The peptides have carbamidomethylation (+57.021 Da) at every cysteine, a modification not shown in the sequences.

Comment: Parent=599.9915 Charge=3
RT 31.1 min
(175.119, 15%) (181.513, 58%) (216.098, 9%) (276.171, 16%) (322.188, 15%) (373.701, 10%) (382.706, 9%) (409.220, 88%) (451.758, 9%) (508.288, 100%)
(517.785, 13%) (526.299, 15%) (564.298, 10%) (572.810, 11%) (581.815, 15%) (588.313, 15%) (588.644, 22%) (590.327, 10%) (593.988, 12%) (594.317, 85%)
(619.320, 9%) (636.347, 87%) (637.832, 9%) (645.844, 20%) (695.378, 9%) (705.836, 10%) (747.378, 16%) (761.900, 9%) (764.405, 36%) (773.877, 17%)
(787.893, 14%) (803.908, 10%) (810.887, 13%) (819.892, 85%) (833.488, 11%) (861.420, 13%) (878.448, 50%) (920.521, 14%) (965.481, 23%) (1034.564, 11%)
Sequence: KFKLTNTSNQQVSFR [very strong]
Modifications: none | Formula: C79H128N24O24 | Theoretical neutral mass: 1796.9533 Da | Precursor mass error: -0.4 ppm | Backbone bonds with an ion: 9 of 14 | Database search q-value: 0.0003 | Taxon: Chlamydomonas reinhardtii | Measured neutral mass: 1796.953 Da | Order not fixed by the main ion series: K1-F2, K3-T7
Ion assignments: 175.119 (y1 +R), 322.188 (y2 +F), 409.220 (y3 +S), 508.288 (y4 +V), 636.347 (y5 +Q), 764.405 (y6 +Q), 382.706 (y6++), 878.448 (y7 +N), 965.481 (y8 +S), 761.900 (y13++), 276.171 (b2 +KF), 833.488 (b7), 920.521 (b8 +S), 1034.564 (b9 +N), 517.785 (b9++), 581.815 (b10++ +Q), 645.844 (b11++ +Q), 695.378 (b12++ +V), 619.320 (y5-NH3), 747.378 (y6-NH3), 373.701 (y6-H2O++), 861.420 (y7-NH3), 451.758 (b8-H2O++), 572.810 (b10-H2O++), 803.908 (b14-NH3++), 593.988 (prec-H2O+++), 594.317 (prec-NH3+++), 216.098 (TN internal)

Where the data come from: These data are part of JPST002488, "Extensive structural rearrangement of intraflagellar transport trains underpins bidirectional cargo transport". The sample analysed here came from Chlamydomonas reinhardtii. The study determines the structure of retrograde intraflagellar transport trains in Chlamydomonas cilia using cryo-electron tomography and in situ cross-linking mass spectrometry. Cilia from a temperature-sensitive dynein-2 mutant, shifted to the restrictive temperature to enrich retrograde trains, were cross-linked with DSSO during deciliation. Size-exclusion fractions of the digest were analysed by LC-MS in two independent preparations. Sample details: strain: CC-4422 (dhc1b-3, mt+); genotype: dhc1b-3 temperature-sensitive dynein-2 heavy chain mutant; material: cilia; treatment: 34 °C for 10 hours, in situ DSSO cross-linking; medium: Tris-acetate-phosphate (TAP); extract: DSSO cross-linked peptides, size exclusion chromatography fraction; fraction: SEC B12. Protease: trypsin. Recorded on Orbitrap Eclipse.